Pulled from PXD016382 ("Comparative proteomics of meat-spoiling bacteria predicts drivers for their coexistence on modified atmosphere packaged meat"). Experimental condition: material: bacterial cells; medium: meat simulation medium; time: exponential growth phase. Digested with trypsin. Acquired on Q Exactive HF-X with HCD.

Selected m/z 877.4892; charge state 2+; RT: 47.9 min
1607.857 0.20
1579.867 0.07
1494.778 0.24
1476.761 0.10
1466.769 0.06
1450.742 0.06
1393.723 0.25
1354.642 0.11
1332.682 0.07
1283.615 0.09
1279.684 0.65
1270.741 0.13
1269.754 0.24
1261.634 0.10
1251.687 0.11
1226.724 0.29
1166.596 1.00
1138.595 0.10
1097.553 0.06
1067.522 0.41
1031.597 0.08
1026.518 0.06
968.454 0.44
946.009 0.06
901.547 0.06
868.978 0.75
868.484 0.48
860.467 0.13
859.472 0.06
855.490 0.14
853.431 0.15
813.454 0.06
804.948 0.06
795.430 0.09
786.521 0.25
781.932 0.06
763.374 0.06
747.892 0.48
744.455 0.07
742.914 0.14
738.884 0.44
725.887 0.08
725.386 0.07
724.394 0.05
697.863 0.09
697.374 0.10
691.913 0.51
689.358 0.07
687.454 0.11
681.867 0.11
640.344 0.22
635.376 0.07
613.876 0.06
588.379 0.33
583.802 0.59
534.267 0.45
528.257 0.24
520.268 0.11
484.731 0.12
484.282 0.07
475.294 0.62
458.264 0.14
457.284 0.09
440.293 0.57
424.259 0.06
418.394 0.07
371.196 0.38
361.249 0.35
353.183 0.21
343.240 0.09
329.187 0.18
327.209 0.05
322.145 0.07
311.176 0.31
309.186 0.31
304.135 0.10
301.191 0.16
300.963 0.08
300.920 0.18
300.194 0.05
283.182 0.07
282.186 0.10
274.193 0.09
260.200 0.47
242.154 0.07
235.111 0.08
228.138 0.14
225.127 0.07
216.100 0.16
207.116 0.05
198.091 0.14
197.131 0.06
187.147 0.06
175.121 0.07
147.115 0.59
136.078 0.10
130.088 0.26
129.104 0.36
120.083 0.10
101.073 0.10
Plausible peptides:
- GAQDRPVEDVVINTIK (almost certain, 99%)
Mods: none; Monoisotopic mass: 1752.9370 Da; Bonds covered: 11 of 15; Protein: Peptidyl-prolyl cis-trans isomerase (BTBSAS_220004, A0A1D2LSK3); Order not shown by the fragments: G1-A2, Q3-D4, P6-E8
Fragment assignments: 147.115 is y1 +K | 260.200 is y2 +I | 361.249 is y3 +T | 475.294 is y4 +N | 588.379 is y5 +I | 687.454 is y6 +V | 786.521 is y7 +V | 901.547 is y8 +D | 1226.724 is y11 +PVE | 691.913 is y12^2 +R | 813.454 is y14^2 +QD | 528.257 is b5 | 853.431 is b8 +PVE | 968.454 is b9 +D | 484.731 is b9^2 | 1067.522 is b10 +V | 534.267 is b10^2 | 1166.596 is b11 +V | 583.802 is b11^2 | 1279.684 is b12 +I | 640.344 is b12^2 | 1393.723 is b13 +N | 697.374 is b13^2 | 1494.778 is b14 +T | 747.892 is b14^2 | 1607.857 is b15 +I | 129.104 is y1-H2O | 130.088 is y1-NH3 | 343.240 is y3-H2O | 457.284 is y4-H2O | 458.264 is y4-NH3 | 804.948 is y14-NH3^2 | 1476.761 is b14-H2O | 738.884 is b14-H2O^2 | 795.430 is b15-H2O^2 | 101.073 is a2 | 1138.595 is a11 | 1251.687 is a12 | 1579.867 is a15 | 868.484 is parent-H2O^2 | 868.978 is parent-NH3^2 | 197.131 is internal-PV | 198.091 is internal-NT-H2O | 216.100 is internal-NT | 228.138 is internal-IN | 311.176 is internal-INT-H2O | 327.209 is internal-VIN | 329.187 is internal-INT